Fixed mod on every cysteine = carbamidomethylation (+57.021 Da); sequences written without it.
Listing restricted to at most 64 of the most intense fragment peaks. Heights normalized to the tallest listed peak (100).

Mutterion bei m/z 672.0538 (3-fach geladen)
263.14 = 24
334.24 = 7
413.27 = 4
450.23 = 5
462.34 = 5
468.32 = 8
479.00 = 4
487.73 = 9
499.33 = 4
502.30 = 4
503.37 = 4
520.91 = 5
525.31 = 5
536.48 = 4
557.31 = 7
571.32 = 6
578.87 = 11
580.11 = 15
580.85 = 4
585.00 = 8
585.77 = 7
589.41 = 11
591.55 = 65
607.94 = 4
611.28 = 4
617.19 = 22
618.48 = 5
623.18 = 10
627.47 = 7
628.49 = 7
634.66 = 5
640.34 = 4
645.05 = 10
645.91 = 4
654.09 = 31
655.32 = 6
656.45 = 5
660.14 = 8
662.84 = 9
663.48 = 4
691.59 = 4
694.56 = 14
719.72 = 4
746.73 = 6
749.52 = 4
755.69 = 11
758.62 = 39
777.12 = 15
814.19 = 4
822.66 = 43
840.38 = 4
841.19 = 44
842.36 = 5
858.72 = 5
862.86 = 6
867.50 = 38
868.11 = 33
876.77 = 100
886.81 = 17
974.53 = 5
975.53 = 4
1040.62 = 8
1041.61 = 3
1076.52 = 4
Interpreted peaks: y2 263.14 | y3 334.24 | y4 462.34 | y8 974.53 | y8 2+ 487.73 | y11 2+ 645.05 | y12 2+ 694.56 | y13 2+ 758.62 | y14 2+ 822.66 | y15 2+ 886.81 | y15 3+ 591.55 | b4 499.33 | b5 627.47 | b9 1040.62 | b9 2+ 520.91 | b13 2+ 777.12 | b14 2+ 841.19 | b15 2+ 876.77 | b16 3+ 617.19 | b15-H2O 2+ 867.50 | b9 isotope 1041.61
Peptide candidates:
#1 LEKKKVAQDQLRDKAPF	99%
PTMs: none | Molecular formula: C90H152N26O26 | Theoretical neutral mass: 2013.1371 Da | Precursor mass error: +1.2 ppm | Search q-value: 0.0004 | Organism: Homo sapiens | Order not fixed by the main ion series: L1-E2, A7-D9, Q10-D13

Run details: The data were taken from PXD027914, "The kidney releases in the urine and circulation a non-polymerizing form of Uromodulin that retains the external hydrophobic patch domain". The sample analysed here came from Homo sapiens. Sample details: method: Orbitrap Fusion Lumos, chymotrypsin digest, CID. The proteins underwent chymotrypsin digestion. Dissociation method: CID. Expect fragment mass errors of up to 0.5 m/z.